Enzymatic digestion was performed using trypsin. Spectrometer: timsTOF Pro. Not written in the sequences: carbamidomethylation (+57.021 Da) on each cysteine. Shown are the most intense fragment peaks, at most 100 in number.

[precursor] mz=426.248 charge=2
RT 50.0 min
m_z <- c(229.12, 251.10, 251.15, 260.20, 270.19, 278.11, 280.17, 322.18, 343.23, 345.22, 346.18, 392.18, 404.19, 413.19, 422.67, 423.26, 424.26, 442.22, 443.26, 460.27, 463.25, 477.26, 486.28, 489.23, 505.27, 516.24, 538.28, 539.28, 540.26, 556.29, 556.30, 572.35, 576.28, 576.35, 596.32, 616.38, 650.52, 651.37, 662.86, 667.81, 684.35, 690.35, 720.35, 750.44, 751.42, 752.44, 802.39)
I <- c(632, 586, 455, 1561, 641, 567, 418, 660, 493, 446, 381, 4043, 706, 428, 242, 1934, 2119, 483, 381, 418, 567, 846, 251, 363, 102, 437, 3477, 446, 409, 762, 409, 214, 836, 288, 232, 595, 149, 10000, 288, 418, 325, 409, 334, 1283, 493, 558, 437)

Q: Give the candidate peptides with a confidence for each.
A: TVIDYLK
Confidence: firm

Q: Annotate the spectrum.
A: 229.12 internal-ID | 260.20 y2 | 392.18 internal-IDY | 423.26 y3 | 538.28 y4 | 651.37 y5 | 750.44 y6

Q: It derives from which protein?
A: 8-amino-7-oxononanoate synthase (BKM63_13060, A0A1J7BRY0), residues 265 to 271 (shared; other genes: 1).

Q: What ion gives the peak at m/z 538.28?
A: What appears at m/z 538.28 is y4, namely the last 4 residues (DYLK), charge 1+.